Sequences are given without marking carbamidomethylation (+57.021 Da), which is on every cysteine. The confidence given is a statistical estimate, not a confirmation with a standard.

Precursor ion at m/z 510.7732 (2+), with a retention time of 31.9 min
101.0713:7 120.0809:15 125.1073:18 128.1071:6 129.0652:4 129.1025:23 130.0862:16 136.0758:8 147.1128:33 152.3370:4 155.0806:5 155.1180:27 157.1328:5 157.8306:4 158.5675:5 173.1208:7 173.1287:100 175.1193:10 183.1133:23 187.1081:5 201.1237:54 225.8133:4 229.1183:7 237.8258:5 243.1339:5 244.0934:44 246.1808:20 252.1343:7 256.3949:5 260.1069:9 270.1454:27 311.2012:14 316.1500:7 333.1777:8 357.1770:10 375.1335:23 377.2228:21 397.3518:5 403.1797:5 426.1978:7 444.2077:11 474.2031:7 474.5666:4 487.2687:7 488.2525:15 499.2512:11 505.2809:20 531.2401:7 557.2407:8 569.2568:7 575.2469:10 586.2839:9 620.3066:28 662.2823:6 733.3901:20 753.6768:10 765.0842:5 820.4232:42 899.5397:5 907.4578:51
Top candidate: LSSLDQMVK
How sure: 99%
Other contenders: -
Calculated mass: 1019.5321 Da | Matched intensity: 70% | Bond coverage: 8 of 8 | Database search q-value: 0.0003 | Observed mass: 1019.532 Da | Residues whose order the peaks leave open: none
Peak annotations: imm Q = 101.07; y1-H2O = 129.10; y1-NH3 = 130.09; y1 = 147.11; a2 = 173.13; b2-H2O = 183.11; b2 = 201.12; int. LD = 229.12; int. DQ = 244.09; y2 = 246.18; int. QM = 260.11; b3-H2O = 270.15; int. SLD = 316.15; int. LDQ = 357.18; int. DQM = 375.13; y3 = 377.22; int. SSLD = 403.18; int. SLDQ = 444.21; int. DQMV = 474.20; y4-H2O = 487.27; y4-NH3 = 488.25; y4 = 505.28; y5 = 620.31; y6 = 733.39; y7 = 820.42; y8 = 907.46

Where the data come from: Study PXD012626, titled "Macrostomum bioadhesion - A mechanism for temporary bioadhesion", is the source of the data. The sample is from Macrostomum lignano. Footprint, tail tissue or PNA pull-down proteins reduced (DTT), alkylated (iodoacetamide), digested with trypsin, chymotrypsin, V8, LysC or LysN, ZipTip C18 cleanup; nano-HPLC C18 column coupled to Q Exactive. Sample conditions: strain: DV1. For digestion, trypsin was used. The instrument in this experiment was Q Exactive; ions were fragmented by HCD.